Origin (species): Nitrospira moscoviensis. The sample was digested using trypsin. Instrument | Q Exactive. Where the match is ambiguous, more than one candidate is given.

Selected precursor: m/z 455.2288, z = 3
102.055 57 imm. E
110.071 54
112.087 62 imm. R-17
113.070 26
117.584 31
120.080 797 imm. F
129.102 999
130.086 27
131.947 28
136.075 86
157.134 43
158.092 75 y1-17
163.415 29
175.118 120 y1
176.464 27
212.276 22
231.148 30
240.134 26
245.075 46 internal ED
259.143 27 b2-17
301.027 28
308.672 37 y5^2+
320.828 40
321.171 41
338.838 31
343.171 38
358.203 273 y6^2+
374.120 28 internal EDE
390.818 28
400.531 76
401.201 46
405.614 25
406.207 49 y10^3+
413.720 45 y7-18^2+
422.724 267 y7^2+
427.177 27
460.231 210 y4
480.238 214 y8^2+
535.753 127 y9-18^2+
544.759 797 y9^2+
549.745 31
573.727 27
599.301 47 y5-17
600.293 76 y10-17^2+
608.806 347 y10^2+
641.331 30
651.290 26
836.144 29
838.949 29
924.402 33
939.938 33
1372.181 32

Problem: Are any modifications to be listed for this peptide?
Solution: Negative.

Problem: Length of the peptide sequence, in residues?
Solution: Residue count: 11.

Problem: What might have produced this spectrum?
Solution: FKEDEVRPMGR
Certainty: confident